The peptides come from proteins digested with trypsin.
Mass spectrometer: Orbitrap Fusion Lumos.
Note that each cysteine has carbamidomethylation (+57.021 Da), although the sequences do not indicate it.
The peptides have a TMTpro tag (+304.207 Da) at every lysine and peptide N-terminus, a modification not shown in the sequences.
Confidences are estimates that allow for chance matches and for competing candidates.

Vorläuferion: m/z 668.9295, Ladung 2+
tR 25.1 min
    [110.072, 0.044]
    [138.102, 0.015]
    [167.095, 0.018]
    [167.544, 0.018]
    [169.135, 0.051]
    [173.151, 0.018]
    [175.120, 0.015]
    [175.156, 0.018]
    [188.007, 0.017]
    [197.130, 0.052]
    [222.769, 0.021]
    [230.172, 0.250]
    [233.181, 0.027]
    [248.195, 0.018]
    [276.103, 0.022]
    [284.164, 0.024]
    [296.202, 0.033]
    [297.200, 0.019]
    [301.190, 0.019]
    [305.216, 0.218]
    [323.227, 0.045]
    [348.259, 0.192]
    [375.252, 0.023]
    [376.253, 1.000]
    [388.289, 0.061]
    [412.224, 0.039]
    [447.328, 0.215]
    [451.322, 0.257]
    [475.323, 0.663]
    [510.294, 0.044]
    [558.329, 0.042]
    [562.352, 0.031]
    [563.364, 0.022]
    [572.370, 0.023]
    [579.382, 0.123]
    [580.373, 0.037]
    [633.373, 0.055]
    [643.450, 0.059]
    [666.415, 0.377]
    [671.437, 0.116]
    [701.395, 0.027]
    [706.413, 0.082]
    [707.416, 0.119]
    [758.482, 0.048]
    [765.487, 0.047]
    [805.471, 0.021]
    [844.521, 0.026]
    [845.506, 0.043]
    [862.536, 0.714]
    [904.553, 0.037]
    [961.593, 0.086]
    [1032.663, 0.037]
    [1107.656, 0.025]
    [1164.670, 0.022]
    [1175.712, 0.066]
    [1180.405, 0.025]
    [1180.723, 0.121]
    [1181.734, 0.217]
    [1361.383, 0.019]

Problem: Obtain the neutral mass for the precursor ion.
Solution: Result 1335.844 Da; calc: (m/z − 1.00728) × 2.

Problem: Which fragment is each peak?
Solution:
ion	m/z
y_1	451.322
y_2	579.382
y_3	666.415
y_4	765.487
y_5	862.536
y_6	961.593
b_1	376.253
b_2	475.323
b_3	572.370
b_4	671.437
b_5	758.482
y_2-NH3	562.352
y_5-H2O	844.521
y_5-NH3	845.506
a_1	348.259
a_2	447.328
a_4	643.450
internal-VP-CO	169.135
internal-VP	197.130
internal-PVS	284.164
internal-PVSQ	412.224
whole tag	305.216

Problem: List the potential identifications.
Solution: AVPVSQK - firm

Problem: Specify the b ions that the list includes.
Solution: b1, b2, b3, b4 and b5.

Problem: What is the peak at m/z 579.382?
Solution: At m/z 579.382 the ion is y_2, which denotes the last 2 residues (QK), charge 1+.